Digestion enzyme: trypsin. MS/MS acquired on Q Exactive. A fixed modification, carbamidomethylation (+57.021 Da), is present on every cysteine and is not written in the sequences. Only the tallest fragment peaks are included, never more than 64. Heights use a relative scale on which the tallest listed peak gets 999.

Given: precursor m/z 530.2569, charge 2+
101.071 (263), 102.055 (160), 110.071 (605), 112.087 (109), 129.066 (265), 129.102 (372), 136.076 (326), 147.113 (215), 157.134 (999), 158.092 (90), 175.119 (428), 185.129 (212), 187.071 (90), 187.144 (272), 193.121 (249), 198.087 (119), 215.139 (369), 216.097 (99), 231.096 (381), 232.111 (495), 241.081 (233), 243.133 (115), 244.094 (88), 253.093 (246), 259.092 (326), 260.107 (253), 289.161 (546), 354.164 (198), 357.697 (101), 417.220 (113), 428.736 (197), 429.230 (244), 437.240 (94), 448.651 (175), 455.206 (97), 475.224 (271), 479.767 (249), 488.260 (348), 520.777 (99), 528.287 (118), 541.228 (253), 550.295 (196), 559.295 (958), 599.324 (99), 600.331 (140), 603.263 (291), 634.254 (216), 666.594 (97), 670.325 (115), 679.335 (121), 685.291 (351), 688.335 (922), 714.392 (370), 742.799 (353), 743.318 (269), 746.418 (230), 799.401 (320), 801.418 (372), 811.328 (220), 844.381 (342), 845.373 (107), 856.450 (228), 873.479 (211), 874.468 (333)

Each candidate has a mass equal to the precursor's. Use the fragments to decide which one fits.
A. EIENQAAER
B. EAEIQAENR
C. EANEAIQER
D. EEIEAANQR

D fits best.

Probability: 99%
Annotation: 101.071: immonium Q, 102.055: a1, 112.087: immonium R-NH3, 158.092: y1-NH3, 175.119: y1, 231.096: a2, 241.081: b2-H2O, 259.092: b2, 354.164: b3-H2O, 417.220: y3, 488.260: y4, 559.295: y5, 670.325: y6-H2O, 688.335: y6, 801.418: y7